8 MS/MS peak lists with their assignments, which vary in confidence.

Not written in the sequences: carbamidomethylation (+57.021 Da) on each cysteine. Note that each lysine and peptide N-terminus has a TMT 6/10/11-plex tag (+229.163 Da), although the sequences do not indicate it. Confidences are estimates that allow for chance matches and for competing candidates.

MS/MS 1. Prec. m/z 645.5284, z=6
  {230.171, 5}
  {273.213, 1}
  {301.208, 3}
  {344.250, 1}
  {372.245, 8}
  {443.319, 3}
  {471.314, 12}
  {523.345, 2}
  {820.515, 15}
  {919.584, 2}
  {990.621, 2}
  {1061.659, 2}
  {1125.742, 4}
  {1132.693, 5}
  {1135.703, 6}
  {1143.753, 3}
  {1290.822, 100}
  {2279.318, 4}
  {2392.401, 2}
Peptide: KEPAWRPSGIPEKDLHSVMAPYFLQQR
Chance of being right: 0.60
Assignments: tag ion (230.171); b14 (2279.318); b15 (2392.401)

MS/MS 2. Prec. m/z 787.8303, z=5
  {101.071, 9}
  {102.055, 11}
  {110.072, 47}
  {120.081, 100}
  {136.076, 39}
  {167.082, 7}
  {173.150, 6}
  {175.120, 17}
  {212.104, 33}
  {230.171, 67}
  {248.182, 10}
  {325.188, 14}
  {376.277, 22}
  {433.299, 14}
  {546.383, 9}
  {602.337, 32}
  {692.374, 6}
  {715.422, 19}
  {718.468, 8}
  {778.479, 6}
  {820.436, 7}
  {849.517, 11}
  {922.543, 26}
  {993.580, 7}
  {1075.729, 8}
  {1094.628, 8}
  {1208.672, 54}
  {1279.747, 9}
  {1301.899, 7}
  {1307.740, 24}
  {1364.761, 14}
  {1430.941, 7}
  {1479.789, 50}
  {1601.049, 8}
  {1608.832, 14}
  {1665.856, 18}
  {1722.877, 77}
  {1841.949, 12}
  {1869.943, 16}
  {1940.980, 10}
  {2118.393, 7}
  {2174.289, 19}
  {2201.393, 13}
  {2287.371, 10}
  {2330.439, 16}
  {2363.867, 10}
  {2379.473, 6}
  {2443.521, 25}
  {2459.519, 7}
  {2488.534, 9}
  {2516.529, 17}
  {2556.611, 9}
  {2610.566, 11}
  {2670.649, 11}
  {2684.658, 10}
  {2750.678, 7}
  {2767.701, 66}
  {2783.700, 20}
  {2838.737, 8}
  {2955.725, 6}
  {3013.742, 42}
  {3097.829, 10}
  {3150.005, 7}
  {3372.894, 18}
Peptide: SVGELPSTVESLQKVQEQVHTLLSQDQAQAAR
Chance of being right: 0.60
Assignments: immonium Q (101.071); immonium E (102.055); immonium H (110.072); y1 (175.120); tag ion (230.171); b4 (602.337); b5 (715.422); y15 (1665.856)

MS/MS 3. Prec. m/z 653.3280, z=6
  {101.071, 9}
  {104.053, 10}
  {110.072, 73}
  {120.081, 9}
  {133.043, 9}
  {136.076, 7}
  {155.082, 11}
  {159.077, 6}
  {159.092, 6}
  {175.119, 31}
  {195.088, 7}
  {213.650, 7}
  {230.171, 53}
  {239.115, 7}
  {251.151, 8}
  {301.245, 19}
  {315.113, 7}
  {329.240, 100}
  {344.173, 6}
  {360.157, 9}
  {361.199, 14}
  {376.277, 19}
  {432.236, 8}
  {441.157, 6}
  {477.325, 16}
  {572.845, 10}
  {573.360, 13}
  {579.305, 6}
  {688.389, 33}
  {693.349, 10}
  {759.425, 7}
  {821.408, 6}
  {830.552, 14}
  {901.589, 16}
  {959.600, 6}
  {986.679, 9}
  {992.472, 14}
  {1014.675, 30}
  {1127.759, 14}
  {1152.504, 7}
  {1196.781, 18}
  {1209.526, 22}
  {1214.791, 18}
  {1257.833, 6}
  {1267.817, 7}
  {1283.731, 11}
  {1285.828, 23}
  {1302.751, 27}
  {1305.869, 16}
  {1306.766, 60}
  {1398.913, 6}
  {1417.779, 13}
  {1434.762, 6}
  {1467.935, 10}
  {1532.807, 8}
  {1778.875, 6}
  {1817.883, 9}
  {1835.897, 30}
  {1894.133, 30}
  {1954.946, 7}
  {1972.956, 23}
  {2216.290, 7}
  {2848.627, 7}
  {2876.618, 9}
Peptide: VPFDAATLHTSTAMAAQHGMDDDGTGQKQIWR
Chance of being right: 0.90
Modifications: only the fixed ones; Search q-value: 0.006; Species: Homo sapiens; Residues the ladder does not order: P2-F3, A6-Q17, M20-D21, G24-T25, G26-Q27, K28-I30
Assignments: immonium Q (101.071); immonium M (104.053); immonium H (110.072); immonium F (120.081); int GT (159.077); immonium W (159.092); y1 (175.119); int HG (195.088); tag ion (230.171); int HT (239.115); int LH (251.151); a1 (301.245); b1 (329.240); y2-NH3 (344.173); int PFD (360.157); y2 (361.199); int HGMD (441.157); y7(2+) (572.845); b3 (573.360); b4 (688.389); b5 (759.425); y5 (959.600); y9 (1302.751); y10 (1417.779); y11 (1532.807); y13 (1778.875); y14-H2O (1817.883); y14 (1835.897); y15-H2O (1954.946); y15 (1972.956)

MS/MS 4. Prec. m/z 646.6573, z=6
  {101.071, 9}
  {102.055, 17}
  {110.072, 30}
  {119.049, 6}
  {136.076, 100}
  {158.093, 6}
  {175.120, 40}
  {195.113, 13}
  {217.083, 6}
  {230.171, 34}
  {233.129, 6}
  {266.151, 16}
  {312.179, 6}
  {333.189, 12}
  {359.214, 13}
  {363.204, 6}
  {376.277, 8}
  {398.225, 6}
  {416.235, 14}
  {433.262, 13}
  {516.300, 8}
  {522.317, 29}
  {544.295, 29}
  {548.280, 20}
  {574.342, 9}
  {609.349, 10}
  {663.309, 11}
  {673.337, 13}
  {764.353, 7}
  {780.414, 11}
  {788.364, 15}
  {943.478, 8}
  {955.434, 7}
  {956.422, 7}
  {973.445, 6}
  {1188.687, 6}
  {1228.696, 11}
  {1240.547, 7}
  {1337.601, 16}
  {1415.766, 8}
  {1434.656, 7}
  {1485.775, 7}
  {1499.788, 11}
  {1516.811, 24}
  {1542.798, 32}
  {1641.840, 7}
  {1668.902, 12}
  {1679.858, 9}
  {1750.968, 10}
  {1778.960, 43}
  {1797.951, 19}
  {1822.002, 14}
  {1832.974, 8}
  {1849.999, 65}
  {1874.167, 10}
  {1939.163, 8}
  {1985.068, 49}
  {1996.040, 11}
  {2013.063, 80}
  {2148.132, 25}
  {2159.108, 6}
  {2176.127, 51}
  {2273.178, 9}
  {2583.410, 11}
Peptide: RRPHKEEEEEAYYPPAPPPYSETDSQASR
Chance of being right: 0.90
Modifications: only the fixed ones; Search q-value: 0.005; Species: Homo sapiens; Residues the ladder does not order: R1-E10, P15-A16, P19-E22, S25-Q26, A27-S28
Assignments: immonium Q (101.071); immonium E (102.055); immonium H (110.072); immonium Y (136.076); y1-NH3 (158.093); y1 (175.120); int PP (195.113); int SE (217.083); tag ion (230.171); int PPA (266.151); y3 (333.189); int PPAP (363.204); y5 (548.280); y6 (663.309); y7 (764.353); y11 (1240.547); y12 (1337.601); y13 (1434.656); a10 (1750.968); b10 (1778.960); a11 (1822.002); b11-NH3 (1832.974); b11 (1849.999); a12 (1985.068); b12-NH3 (1996.040); b12 (2013.063); a13 (2148.132); b13-NH3 (2159.108); b13 (2176.127); b14 (2273.178)

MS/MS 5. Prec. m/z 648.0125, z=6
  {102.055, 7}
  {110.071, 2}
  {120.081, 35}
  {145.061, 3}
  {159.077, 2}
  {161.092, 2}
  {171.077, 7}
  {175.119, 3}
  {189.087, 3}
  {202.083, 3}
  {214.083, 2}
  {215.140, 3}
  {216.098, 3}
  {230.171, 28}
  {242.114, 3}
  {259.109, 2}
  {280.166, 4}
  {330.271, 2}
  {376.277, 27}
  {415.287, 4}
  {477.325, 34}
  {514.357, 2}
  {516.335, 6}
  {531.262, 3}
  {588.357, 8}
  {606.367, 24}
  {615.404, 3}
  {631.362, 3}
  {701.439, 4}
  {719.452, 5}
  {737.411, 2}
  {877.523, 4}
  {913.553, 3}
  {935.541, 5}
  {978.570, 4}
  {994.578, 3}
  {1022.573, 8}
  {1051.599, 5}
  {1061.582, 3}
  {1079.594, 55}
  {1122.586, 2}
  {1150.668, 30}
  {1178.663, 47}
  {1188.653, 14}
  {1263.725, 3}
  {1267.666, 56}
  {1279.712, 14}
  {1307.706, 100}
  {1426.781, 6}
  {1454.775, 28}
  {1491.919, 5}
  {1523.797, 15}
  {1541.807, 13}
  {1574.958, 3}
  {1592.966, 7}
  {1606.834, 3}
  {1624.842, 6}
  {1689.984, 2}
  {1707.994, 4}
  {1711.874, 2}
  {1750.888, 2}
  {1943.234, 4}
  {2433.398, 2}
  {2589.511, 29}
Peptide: TKSCSGVEFSTSGSSNTDTGKVTGTLETK
Chance of being right: 0.99
Modifications: only the fixed ones; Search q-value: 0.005; Species: Homo sapiens; Residues the ladder does not order: T1-C4, T11-T17, G20-V22, G24-T25
Assignments: immonium E (102.055); immonium F (120.081); int SG (145.061); int TG (159.077); int ST-CO (161.092); int ST-H2O (171.077); int ST (189.087); int SN (202.083); int TL (215.140); int NT (216.098); tag ion (230.171); y1 (376.277); int GK (415.287); y2 (477.325); int GKV (514.357); int TGK (516.335); y3-H2O (588.357); y3 (606.367); int TGKV (615.404); int DTGK (631.362); y4-H2O (701.439); y4 (719.452); y6 (877.523); b4 (935.541); y7 (978.570); a5 (994.578); b5 (1022.573); a6 (1051.599); b6-H2O (1061.582); b6 (1079.594); a7 (1150.668); b7 (1178.663); a8 (1279.712); b8 (1307.706); a9 (1426.781); b9 (1454.775); y10 (1491.919); b10-H2O (1523.797); b10 (1541.807); y11-H2O (1574.958); y11 (1592.966); b11-H2O (1624.842); y12-H2O (1689.984); y12 (1707.994); b12-H2O (1711.874)

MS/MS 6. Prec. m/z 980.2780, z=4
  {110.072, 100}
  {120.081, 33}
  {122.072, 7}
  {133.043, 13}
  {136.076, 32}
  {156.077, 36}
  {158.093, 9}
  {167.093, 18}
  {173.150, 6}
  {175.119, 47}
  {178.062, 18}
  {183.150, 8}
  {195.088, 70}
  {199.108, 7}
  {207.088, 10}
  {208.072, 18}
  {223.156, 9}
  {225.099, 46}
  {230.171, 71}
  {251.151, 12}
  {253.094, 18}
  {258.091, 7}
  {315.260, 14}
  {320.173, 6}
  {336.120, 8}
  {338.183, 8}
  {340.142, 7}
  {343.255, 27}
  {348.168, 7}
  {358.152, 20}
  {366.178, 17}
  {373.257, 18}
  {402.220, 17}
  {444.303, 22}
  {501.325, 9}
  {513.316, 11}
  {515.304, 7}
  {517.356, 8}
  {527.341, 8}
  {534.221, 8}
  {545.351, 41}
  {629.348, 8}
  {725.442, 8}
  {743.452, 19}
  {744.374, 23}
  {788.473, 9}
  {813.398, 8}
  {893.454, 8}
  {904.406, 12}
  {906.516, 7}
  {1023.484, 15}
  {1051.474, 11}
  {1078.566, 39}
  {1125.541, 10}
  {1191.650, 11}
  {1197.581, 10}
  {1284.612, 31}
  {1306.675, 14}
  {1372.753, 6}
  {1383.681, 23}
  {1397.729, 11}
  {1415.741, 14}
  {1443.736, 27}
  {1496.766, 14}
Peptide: GDLNDCFIPCTPKGCLELIKETGVPIAGR
Chance of being right: 0.90
Modifications: only the fixed ones; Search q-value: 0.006; Species: Homo sapiens; Residues the ladder does not order: G1-D2, I8-V24, P25-G28
Assignments: immonium F (120.081); immonium C(cam) (133.043); y1-NH3 (158.093); y1 (175.119); tag ion (230.171); b2 (402.220); y5 (513.316); b3 (515.304); b4 (629.348); b5 (744.374); b6 (904.406); a7 (1023.484); b7 (1051.474)

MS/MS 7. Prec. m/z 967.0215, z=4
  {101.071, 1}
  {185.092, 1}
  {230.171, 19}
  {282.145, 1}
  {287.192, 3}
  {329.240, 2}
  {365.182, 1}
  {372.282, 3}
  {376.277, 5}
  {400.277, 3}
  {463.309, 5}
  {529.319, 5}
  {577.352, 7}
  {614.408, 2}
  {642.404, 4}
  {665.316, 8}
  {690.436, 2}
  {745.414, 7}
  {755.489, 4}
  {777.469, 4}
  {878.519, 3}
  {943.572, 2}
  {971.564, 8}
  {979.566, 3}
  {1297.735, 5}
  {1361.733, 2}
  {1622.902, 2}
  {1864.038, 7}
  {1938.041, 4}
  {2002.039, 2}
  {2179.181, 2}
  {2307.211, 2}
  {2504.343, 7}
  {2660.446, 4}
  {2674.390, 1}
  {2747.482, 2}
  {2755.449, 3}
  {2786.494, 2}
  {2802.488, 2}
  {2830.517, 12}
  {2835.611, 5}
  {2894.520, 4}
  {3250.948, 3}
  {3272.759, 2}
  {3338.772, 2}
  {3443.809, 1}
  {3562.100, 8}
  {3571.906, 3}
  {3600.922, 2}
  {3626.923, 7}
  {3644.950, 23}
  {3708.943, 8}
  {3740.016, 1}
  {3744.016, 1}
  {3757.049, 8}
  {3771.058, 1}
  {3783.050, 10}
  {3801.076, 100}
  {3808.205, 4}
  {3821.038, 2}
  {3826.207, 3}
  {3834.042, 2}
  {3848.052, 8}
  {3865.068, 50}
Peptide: GIEILTDM[+15.9949]SRPVELSDRETLLNSATTSLNSK
Chance of being right: 0.99
Modifications: oxidation on M8; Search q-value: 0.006; Species: Homo sapiens; Residues the ladder does not order: T6-D7, P11-E13, L14-D16, R17-A24
Assignments: tag ion (230.171); b1 (287.192); a2 (372.282); y1 (376.277); b2 (400.277); y2 (463.309); b3 (529.319); y3 (577.352); a4 (614.408); b4 (642.404); y4 (690.436); b5 (755.489); y5 (777.469); y6 (878.519); a7 (943.572); b7 (971.564); y7 (979.566); b10-CH4SO (1297.735); b10 (1361.733); b13-CH4SO (1622.902); y15 (1864.038); b16-CH4SO (1938.041); b16 (2002.039); y18 (2179.181); y21 (2504.343); y22 (2660.446); y23 (2747.482); y24-CH4SO (2830.517); y24 (2894.520); y28-CH4SO (3272.759); b29-CH4SO (3338.772); prec (3865.068)

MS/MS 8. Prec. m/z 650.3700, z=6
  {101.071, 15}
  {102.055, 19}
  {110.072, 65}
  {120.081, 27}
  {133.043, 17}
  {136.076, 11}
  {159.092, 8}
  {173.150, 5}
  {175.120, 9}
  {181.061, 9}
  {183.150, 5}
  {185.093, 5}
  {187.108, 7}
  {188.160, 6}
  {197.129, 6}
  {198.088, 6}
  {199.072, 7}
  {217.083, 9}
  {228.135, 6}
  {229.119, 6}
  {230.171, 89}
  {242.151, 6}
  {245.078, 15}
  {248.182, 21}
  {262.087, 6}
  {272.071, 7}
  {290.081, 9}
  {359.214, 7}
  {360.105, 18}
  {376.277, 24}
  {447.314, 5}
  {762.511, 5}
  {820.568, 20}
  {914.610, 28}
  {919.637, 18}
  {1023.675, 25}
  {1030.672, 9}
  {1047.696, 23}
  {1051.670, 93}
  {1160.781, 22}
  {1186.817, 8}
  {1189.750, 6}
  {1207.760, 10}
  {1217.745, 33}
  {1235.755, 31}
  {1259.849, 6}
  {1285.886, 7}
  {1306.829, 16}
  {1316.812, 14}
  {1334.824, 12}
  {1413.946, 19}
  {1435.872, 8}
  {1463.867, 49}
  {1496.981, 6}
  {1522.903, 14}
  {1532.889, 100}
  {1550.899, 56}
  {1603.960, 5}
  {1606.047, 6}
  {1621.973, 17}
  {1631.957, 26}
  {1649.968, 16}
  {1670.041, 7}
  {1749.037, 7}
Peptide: EVVKHPSVESVVQCEIDEDVIQVSKK
Chance of being right: 0.99
Modifications: only the fixed ones; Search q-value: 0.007; Species: Homo sapiens; Residues the ladder does not order: V2-K4, P6-S7, Q13-D19, S24-K25
Assignments: immonium Q (101.071); immonium E (102.055); immonium H (110.072); immonium C(cam) (133.043); int PS (185.093); int SV (187.108); int ES-H2O (199.072); int ES (217.083); int VQ (228.135); int VE (229.119); tag ion (230.171); int IQ (242.151); int DE (245.078); int CE-CO (262.087); int CE-H2O (272.071); int CE (290.081); b1 (359.214); int DED (360.105); y1 (376.277); y3 (820.568); b4 (914.610); y4 (919.637); a5 (1023.675); y5-NH3 (1030.672); y5 (1047.696); b5 (1051.670); y6 (1160.781); a7 (1207.760); b7-H2O (1217.745); b7 (1235.755); y7 (1259.849); a8 (1306.829); b8-H2O (1316.812); b8 (1334.824); a9 (1435.872); b9 (1463.867); a10 (1522.903); b10-H2O (1532.889); b10 (1550.899); a11 (1621.973); b11-H2O (1631.957); b11 (1649.968); b12 (1749.037)

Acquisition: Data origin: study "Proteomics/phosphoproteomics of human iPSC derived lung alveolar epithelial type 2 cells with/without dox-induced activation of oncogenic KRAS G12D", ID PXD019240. The origin of the sample is Homo sapiens. Digest: trypsin. Acquisition was done on Q Exactive HF-X. Note that fragments of known charge are reported as if singly charged.